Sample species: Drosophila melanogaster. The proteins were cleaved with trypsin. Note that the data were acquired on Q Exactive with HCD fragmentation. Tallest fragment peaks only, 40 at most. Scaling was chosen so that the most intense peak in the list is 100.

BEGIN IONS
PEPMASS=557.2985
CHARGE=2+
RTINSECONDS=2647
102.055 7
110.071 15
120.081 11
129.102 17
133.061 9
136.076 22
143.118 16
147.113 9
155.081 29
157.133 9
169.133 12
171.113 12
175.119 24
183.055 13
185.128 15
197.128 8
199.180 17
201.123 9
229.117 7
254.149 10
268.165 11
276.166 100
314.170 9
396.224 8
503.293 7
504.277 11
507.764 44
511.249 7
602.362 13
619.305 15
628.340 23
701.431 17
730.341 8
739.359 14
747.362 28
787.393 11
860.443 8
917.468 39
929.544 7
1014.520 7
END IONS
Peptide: VPGIQDIDTR, 99%
Molecular formula: C47H80N14O17 | Precursor mass error: -0.1 ppm | Cleavages seen: 8 of 9 | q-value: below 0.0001 | Protein: Multifunctional protein r (r, P05990) | Protein's organism: Drosophila melanogaster | Neutral mass: 1112.582 Da | Stretches of unproven order: I7-D8
Labelled peaks:
m/z 175.12: y1+
m/z 276.17: y2+
m/z 504.28: y4+
m/z 619.31: y5+
m/z 747.36: y6+
m/z 860.44: y7+
m/z 917.47: y8+
m/z 1014.52: y9+
m/z 507.76: y9++
m/z 197.13: b2+
m/z 254.15: b3+
m/z 730.34: y6-NH3+
m/z 169.13: a2+
m/z 143.12: internal GI-CO
m/z 155.08: internal PG
m/z 171.11: internal GI
m/z 201.12: internal DI-CO
m/z 229.12: internal DI
m/z 268.17: internal PGI
m/z 396.22: internal PGIQ
m/z 511.25: internal PGIQD